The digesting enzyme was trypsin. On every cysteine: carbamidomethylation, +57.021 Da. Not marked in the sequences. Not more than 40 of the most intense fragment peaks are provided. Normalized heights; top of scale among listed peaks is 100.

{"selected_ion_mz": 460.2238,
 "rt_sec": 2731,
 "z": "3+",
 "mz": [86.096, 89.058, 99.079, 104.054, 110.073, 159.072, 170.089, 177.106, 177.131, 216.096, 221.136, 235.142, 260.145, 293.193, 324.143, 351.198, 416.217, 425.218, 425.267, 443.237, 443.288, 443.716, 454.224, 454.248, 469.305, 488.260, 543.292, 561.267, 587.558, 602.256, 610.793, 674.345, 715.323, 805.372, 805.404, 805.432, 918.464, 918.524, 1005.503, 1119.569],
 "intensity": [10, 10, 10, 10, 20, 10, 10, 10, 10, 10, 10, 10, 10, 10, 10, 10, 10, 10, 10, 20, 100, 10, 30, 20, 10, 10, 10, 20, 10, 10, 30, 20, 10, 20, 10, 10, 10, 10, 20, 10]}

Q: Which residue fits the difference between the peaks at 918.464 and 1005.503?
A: The gap is 87.039, which matches serine (S), residue mass 87.032.

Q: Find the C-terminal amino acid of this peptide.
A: Lysine, K.

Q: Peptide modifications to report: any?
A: Modifications to report: none.

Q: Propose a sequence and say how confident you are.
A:
1. SATNSIMWHFGK [0.99]

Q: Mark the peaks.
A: 351.198 = y3; 488.260 = y4; 674.345 = y5; 805.372 = y6; 918.464 = y7; 1005.503 = y8; 610.793 = y10(2+); 454.224 = precursor-H2O(3+); 602.256 = int MWHF; 86.096 = imm L/I; 104.054 = imm M; 110.073 = imm H